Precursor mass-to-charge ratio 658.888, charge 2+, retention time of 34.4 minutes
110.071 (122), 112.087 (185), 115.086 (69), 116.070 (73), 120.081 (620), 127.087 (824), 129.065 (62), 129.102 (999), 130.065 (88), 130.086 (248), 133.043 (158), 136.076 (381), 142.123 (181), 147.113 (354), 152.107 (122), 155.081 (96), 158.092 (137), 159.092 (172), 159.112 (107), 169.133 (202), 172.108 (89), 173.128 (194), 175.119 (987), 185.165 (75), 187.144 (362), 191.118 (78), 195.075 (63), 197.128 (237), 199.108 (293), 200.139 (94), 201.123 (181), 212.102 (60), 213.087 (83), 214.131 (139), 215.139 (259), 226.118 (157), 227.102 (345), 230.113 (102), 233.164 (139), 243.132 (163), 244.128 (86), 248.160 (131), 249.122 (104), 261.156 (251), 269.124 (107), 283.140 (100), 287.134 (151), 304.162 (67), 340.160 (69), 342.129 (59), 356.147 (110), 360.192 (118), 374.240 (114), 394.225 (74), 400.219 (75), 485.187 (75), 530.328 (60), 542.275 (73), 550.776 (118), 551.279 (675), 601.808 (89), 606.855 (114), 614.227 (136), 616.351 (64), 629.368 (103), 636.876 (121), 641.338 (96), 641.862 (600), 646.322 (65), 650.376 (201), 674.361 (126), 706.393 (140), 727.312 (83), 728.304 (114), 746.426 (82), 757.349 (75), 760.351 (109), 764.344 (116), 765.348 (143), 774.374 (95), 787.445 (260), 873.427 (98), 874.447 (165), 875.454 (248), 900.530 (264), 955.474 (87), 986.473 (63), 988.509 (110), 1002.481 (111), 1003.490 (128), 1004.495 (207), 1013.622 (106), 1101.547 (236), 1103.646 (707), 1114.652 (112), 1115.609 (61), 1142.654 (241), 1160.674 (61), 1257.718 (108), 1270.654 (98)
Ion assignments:
112.087 Imm-R-NH3
136.076 Imm-Y
158.092 y1-NH3
175.119 y1
214.131 b1
287.134 y2-NH3
304.162 y2
394.225 b6++
400.219 y3-NH3
530.328 y4
650.376 parent-NH3++
674.361 b5
787.445 b6
900.530 b7
1013.622 b8
1103.646 y9
1142.654 b9
Sequences that fit:
1) [Carbamidomethyl]-RPYTVILIER, probability 0.75
2) other, probability 0.25

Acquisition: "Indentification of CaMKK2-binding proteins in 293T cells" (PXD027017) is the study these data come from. The sample is from Homo sapiens. Flag immunoprecipitation from 293T cells overexpressing Flag-EV or Flag-CaMKK2; SDS-PAGE separation, in-gel digestion, peptide extraction; LC-MS/MS on Q Exactive; Proteome Discoverer 2.1. Experimental condition: strain: HEK293T; material: cells; genotype: Flag empty vector; treatment: pull-down control (Flag empty vector); extract: anti-Flag immunoprecipitate. Proteins were proteolysed with trypsin. Instrument used: Q Exactive. Fragmentation used: HCD.